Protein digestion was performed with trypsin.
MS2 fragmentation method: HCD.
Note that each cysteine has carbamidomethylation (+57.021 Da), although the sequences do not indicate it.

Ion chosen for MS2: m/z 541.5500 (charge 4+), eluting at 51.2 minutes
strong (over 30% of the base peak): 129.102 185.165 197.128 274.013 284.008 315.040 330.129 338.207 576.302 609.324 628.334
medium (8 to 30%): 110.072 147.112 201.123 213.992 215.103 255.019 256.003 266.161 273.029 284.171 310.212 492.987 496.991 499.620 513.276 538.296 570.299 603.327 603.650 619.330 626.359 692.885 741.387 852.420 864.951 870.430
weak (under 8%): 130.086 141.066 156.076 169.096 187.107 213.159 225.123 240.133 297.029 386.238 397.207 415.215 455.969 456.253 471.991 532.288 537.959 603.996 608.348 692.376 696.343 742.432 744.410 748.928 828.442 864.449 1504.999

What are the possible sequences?
[-17.0265]-QLIVDDLKGSLKEDLTQHK [90%]

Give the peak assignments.
129.102,y1-H2O
197.128,a2
628.334,y11++
609.324,y16+++
330.129,int. VDD
185.165,int. IV-CO
576.302,y15+++
338.207,b3
870.430,y7
741.387,y6
513.276,y4
284.171,y2
626.359,y5
499.620,y13+++
310.212,a3
110.072,imm(H)
266.161,y2-H2O
852.420,y7-H2O
619.330,y11-H2O++
147.112,y1
201.123,int. SL
215.103,int. VD
130.086,y1-NH3
225.123,b2
213.159,int. IV
748.928,y13++
386.238,int. LKGS
692.376,y12++
537.959,y14+++
608.348,y5-H2O
187.107,int. VD-CO

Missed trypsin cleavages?
2 skipped, after K8 and K12.

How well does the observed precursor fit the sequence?
Referenced to the computed m/z of 541.5469, the error is +5.8 ppm.

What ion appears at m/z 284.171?
The peak at m/z 284.171 is assigned to y2, which represents the last 2 residues (HK), charge 1+.

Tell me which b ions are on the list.
b2 and b3.